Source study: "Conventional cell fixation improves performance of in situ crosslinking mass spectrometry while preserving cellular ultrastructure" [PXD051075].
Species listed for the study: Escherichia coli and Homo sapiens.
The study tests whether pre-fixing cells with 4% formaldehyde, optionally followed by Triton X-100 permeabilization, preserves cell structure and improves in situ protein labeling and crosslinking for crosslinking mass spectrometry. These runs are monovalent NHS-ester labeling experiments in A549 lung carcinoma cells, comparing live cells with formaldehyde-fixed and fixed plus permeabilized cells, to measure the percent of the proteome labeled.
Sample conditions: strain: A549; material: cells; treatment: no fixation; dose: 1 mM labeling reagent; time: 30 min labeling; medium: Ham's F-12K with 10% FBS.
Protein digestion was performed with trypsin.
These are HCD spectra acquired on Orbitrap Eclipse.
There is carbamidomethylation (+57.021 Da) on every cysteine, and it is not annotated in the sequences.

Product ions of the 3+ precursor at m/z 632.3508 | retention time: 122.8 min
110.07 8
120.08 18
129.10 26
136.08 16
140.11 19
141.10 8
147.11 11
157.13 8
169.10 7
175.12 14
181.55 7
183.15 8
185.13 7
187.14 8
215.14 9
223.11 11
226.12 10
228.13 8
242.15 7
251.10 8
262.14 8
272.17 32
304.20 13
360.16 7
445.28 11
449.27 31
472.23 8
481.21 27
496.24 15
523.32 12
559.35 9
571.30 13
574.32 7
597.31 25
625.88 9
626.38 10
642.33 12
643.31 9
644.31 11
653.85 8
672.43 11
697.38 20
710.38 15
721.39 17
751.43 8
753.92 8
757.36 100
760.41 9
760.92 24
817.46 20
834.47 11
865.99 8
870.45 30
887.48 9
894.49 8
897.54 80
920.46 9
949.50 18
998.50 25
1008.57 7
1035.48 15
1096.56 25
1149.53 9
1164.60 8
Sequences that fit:
1) RWEVADLQPQLK(+56.03)IDK - 0.90
Molecular formula: C86H139N23O25
Calculated mass: 1894.0312 Da
Error: -0.4 ppm
Intensity explained: 44%
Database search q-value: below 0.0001
Protein match: Cytochrome b-c1 complex subunit 2, mitochondrial (UQCRC2, P22695)
Residues: 148-162
Organism: Homo sapiens
Annotation: y1-18 = 129.10, y1 = 147.11, y2 = 262.14, y7^2+ = 449.27, b3 = 472.23, internal PQLK(+56.03) = 523.32, y4 = 559.35, b4 = 571.30, b5 = 642.33, y5 = 672.43, internal PQLK(+56.03)ID = 751.43, b6 = 757.36, b12^2+ = 760.92, b13^2+ = 817.46, b7 = 870.45, y7 = 897.54, b8 = 998.50, y8-17 = 1008.57